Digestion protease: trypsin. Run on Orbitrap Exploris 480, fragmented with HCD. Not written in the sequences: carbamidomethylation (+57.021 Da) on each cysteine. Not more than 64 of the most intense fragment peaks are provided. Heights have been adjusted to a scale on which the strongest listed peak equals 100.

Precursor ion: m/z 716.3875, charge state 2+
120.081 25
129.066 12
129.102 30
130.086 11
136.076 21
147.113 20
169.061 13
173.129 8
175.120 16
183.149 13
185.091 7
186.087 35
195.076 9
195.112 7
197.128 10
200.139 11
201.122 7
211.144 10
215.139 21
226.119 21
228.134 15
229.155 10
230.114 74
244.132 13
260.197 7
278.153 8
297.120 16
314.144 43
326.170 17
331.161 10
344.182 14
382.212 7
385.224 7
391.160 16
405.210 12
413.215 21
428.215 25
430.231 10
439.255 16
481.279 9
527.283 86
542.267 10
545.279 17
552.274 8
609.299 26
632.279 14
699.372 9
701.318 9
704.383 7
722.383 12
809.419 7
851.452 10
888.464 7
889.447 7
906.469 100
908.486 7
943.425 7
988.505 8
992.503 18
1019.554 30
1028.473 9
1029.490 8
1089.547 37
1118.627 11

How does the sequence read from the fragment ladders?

The precursor at m/z 716.3875, charge 2+, has a neutral mass of 1430.760 Da.

y ladder, starting at 19.018 for water plus a proton, read from the C-terminus:
y1 147.113: +128.095 = K
y? 405.210: +258.097 = perhaps E + E
y? 552.274: +147.064 = F
y? 609.299: +57.025 = G
y? 722.383: +113.084 = L/I
y? 809.419: +87.036 = S
y? 906.469: +97.050 = P
y? 1019.554: +113.085 = L/I
y? 1118.627: +99.073 = V
Delta mass, final y ion to intact peptide (MH+): 313.14 = a stretch that the mass alone does not identify

Stepping through the b ions from the N-terminus, beginning from a proton (1.007):
b2 186.087: +185.080 = a gap that fits A + N, or G + Q (order open)
b3 314.144: +128.057 = Q
b4 413.215: +99.071 = V

So far the sequence reads {185.080}QVLPSLGF{258.097}K, with masses in place of the unread parts. L = Leu or Ile.

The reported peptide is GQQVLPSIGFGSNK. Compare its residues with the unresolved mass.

GQ accounts for the 185.080 gap (calc. 185.080).
GSN accounts for the 258.097 gap (calc. 258.096).
Whole peptide: calculated 1430.752 Da, measured 1430.760.

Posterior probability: 99%
Matched peaks: y9 = 906.469 | b3 = 314.144 | b2 = 186.087 | y1-H2O = 129.102 | y10 = 1019.554 | y6 = 609.299 | F immonium = 120.081 | b4 = 413.215 | y1 = 147.113 | b3-NH3 = 297.120 | b2-NH3 = 169.061 | y2-NH3 = 244.132 | y4 = 405.210 | y7 = 722.383 | y1-NH3 = 130.086 | y11 = 1118.627 | y3-NH3 = 331.161 | y5 = 552.274 | y8 = 809.419 | y9-NH3 = 889.447 | y9-H2O = 888.464